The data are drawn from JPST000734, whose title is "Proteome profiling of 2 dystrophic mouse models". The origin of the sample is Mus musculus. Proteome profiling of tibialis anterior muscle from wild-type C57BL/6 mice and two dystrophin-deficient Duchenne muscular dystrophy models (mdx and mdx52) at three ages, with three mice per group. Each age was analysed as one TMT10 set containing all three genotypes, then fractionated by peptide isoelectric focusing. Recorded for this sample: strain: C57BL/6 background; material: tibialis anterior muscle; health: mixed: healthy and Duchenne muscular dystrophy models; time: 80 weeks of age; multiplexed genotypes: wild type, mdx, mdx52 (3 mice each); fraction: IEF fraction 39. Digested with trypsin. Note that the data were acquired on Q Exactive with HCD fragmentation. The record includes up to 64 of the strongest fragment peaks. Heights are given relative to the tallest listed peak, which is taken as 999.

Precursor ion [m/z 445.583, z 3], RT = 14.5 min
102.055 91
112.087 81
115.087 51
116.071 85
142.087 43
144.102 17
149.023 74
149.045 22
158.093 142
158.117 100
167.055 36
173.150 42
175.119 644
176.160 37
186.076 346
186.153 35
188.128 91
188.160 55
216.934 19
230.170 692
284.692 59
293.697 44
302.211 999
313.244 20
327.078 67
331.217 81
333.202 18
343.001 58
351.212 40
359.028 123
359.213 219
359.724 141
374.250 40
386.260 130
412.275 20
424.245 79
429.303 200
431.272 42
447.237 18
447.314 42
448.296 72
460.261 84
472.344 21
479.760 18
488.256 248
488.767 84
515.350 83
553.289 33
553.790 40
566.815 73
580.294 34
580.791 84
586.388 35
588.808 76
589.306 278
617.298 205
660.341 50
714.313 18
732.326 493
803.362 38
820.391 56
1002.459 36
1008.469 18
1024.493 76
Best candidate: (+229.16)-EEEDAK(+229.16)R (confidence 99%)
Cleavages seen: 6 of 6
Organism: Mus musculus
Precursor neutral mass: 1333.727 Da
Marked peaks:
102.055 91 E immonium
112.087 81 R-17 immonium
115.087 51 unknown
116.071 85 unknown
142.087 43 unknown
144.102 17 unknown
149.023 74 unknown
149.045 22 unknown
158.093 142 y1-17
158.117 100 unknown
167.055 36 unknown
173.150 42 unknown
175.119 644 y1
176.160 37 unknown
186.076 346 unknown
186.153 35 unknown
188.128 91 unknown
188.160 55 unknown
216.934 19 unknown
230.170 692 intact tag
284.692 59 unknown
293.697 44 y3-17^2
302.211 999 y3^2
313.244 20 unknown
327.078 67 unknown
331.217 81 a1
333.202 18 unknown
343.001 58 unknown
351.212 40 y4-17^2
359.028 123 unknown
359.213 219 b1
359.724 141 y4^2
374.250 40 unknown
386.260 130 unknown
412.275 20 unknown
424.245 79 y5^2
429.303 200 internal AK(+229.16)
431.272 42 unknown
447.237 18 unknown
447.314 42 unknown
448.296 72 unknown
460.261 84 a2
472.344 21 unknown
479.760 18 y6-18^2
488.256 248 b2
488.767 84 y6^2
515.350 83 y2-17
553.289 33 unknown
553.790 40 unknown
566.815 73 unknown
580.294 34 unknown
580.791 84 unknown
586.388 35 y3-17
588.808 76 unknown
589.306 278 a3
617.298 205 b3
660.341 50 unknown
714.313 18 b4-18
732.326 493 b4
803.362 38 b5
820.391 56 unknown
1002.459 36 unknown
1008.469 18 unknown
1024.493 76 unknown